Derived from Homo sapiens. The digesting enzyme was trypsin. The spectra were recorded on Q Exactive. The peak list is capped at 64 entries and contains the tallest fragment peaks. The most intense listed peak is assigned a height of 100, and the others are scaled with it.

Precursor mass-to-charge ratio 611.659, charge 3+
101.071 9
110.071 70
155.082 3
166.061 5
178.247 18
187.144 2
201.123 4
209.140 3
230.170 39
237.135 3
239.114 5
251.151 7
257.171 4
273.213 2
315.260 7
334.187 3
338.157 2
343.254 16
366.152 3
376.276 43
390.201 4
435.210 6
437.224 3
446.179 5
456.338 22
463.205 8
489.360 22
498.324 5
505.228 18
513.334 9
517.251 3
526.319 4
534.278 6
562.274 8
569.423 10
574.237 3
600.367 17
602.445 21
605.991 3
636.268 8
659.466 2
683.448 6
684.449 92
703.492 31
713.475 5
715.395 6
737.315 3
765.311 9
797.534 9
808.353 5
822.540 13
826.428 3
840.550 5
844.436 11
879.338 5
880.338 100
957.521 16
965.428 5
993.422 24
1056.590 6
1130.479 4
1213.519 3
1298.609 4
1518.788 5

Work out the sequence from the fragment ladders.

The precursor is at m/z 611.659, its charge is 3+, and its neutral mass is 1831.955 Da.

y series read C-terminus first; origin at water plus a proton (19.018):
y1 376.276: +357.258 = K(+229.16)
y2 489.360: +113.084 = L/I
y3 602.445: +113.085 = L/I
y4 703.492: +101.047 = T
y5 840.550: +137.058 = H
Last y ion to whole peptide (MH+): 992.41 = unidentified residues

Reading from the N-terminal end, the b series starts at a proton (1.007):
b1 390.201: +389.194 = C(+57.02) with the terminal +229.16
b2 505.228: +115.027 = D
b3 636.268: +131.040 = M
b4 765.311: +129.043 = E
b5 880.338: +115.027 = D
b6 993.422: +113.084 = L/I
b7 1130.479: +137.057 = H

The peptide comes out as [+229.1629]-C[+57.0215]DMEDIHTLLK[+229.1629], calculated mass 1831.958 Da. Caveat: nothing in these steps tells L from I.

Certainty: 0.99
Labelled peaks: 110.07 -> H immonium, 230.17 -> whole tag, 239.11 -> internal HT, 251.15 -> internal IH, 376.28 -> y_1+, 390.20 -> b_1+, 489.36 -> y_2+, 505.23 -> b_2+, 526.32 -> y_7-NH3++, 602.45 -> y_3+, 636.27 -> b_3+, 703.49 -> y_4+, 737.32 -> a_4+, 765.31 -> b_4+, 822.54 -> y_5-H2O+, 840.55 -> y_5+, 880.34 -> b_5+, 965.43 -> a_6+, 993.42 -> b_6+, 1130.48 -> b_7+, 1213.52 -> b_8-H2O+